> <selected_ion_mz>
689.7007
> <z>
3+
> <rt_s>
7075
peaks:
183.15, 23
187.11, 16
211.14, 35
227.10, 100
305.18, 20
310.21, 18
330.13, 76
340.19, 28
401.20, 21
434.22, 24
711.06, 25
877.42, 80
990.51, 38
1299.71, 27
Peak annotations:
305.18 → y3 +SAK
434.22 → y4 +E
877.42 → y8
990.51 → y9 +L
1299.71 → y12 +PLV
330.13 → b3 +VDD
187.11 → a2
183.15 → internal-IP-CO
211.14 → internal-IP
227.10 → internal-PE
310.21 → internal-PLV
340.19 → internal-PEI
401.20 → internal-LESA
First choice: VDDVPEIPLVLDNTLESAK
Estimated confidence: 90%
PTMs: none; Chemical formula: C91H151N21O33; Matched intensity: 95%; Cleavages seen: 6 of 18; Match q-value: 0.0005; Neutral mass: 2066.080 Da; Order not fixed by the main ion series: V1-D3, V4-I7, P8-V10, D12-L15, S17-K19

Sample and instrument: Experimental condition: organism: Thalassiosira pseudonana; strain: CCMP1335; material: whole cells; treatment: cobalt added (no zinc); time: log phase; medium: EDTA-buffered trace metal seawater medium. Protease: trypsin. Tandem mass spectra were obtained on Q Exactive.